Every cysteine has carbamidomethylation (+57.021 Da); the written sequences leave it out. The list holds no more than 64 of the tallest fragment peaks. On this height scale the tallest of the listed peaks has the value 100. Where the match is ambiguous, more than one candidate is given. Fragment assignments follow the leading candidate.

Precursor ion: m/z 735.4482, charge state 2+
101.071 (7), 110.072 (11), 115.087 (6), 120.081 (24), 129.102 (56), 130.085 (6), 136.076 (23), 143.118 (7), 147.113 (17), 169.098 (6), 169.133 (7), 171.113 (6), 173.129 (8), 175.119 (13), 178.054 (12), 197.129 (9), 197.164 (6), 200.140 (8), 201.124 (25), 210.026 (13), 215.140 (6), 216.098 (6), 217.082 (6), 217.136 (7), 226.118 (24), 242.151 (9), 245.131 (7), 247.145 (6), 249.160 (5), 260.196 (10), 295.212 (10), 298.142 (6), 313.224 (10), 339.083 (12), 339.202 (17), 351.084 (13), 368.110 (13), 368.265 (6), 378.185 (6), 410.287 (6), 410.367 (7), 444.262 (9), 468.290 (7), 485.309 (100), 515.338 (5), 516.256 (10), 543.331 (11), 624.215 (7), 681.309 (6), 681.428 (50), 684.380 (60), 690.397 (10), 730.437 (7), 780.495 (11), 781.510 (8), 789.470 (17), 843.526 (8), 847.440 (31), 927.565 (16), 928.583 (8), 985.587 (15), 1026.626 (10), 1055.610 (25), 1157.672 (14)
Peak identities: {"101.07": "immonium Q", "120.08": "immonium F", "129.10": "y1-H2O", "130.09": "y1-NH3", "147.11": "y1", "200.14": "b2", "260.20": "y2", "295.21": "b3-H2O", "313.22": "b3", "339.20": "internal-PQL", "378.19": "internal-MVF", "444.26": "b4", "485.31": "y4", "515.34": "a5", "543.33": "b5", "681.43": "y6", "690.40": "b6", "780.50": "y7", "789.47": "b7", "927.57": "y8", "985.59": "b9", "1026.63": "y9", "1157.67": "y10"}
Interpretation: KAIMVFVPVPQLK (0.99)
Modified residues: none; Monoisotopic mass: 1468.8840 Da; Share of listed intensity explained: 49%

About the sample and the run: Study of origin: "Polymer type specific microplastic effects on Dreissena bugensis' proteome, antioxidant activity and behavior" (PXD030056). Material from Dreissena rostriformis bugensis was analysed. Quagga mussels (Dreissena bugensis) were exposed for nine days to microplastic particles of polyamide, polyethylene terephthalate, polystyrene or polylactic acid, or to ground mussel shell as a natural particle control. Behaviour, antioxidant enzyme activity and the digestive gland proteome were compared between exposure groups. Experimental condition: material: digestive gland. Digestion enzyme: trypsin. The data come from Q Exactive HF-X.